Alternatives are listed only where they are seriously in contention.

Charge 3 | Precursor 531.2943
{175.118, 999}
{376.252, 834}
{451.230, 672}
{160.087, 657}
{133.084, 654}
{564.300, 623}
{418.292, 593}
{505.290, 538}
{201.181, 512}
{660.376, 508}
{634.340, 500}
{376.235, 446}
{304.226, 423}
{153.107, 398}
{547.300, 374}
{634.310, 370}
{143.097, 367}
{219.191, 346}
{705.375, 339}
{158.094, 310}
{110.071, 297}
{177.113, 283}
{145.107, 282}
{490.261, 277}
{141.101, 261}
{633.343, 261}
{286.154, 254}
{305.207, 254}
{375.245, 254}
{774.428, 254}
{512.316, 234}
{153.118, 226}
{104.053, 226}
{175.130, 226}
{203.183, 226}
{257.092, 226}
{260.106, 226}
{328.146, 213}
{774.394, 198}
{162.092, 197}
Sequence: [+304.2054]-AEEALNLLMQR, firm
Molecular formula: C61[13C]7H118N19[15N]O21S
Precursor error: -6.0 ppm
Matched intensity: 33%
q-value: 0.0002
Precursor neutral mass: 1590.861 Da
Stretches of unproven order: L8-Q10
Identified fragments: {"y1": 175.118, "y4": 547.300, "y5": 660.376, "y6": 774.428, "b1": 376.252, "b2": 505.290, "b3": 634.340, "b4": 705.375, "y1-NH3": 158.094, "y2-NH3": 286.154, "Imm-M": 104.053}

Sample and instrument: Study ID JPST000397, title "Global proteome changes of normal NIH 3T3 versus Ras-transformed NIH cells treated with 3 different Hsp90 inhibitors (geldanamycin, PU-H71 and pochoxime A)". Material from Mus musculus was analysed. Sample details: material: cultured fibroblast cells; time: 24 h treatment; medium: DMEM with 10% fetal bovine serum; mixed in run: normal NIH-3T3 and Ras-transformed NIH-3T3 cells treated with vehicle (DMSO), geldanamycin, PU-H71 or pochoxime A. The proteins had been digested by trypsin. Spectra from TripleTOF 5600.